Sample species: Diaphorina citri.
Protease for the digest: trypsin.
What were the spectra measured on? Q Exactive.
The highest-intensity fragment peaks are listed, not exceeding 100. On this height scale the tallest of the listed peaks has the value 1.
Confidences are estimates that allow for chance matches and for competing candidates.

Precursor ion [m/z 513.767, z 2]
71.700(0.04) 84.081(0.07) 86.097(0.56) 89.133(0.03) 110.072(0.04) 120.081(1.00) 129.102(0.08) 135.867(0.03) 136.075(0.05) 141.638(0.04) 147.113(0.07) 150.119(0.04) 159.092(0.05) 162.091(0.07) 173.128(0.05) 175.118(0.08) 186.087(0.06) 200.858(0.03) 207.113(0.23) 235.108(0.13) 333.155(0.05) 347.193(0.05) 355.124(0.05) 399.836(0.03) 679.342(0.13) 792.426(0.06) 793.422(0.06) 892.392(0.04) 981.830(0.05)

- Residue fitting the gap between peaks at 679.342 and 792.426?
  They sit 113.084 apart, and that matches leucine or isoleucine (L/I) (residue mass 113.084).

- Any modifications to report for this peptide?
  The answer is no.

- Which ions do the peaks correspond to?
  y1	147.11
y3	347.19
y6	679.34
y7	792.43
b2	235.11
y1-H2O	129.10
a2	207.11
internal AN	186.09
internal ANF	333.16
Imm-K-NH3	84.08
Imm-L/I	86.10
Imm-F	120.08

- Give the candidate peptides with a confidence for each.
  FSIANFAEK (strong, 95%)

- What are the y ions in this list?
  y1, y3, y6 and y7.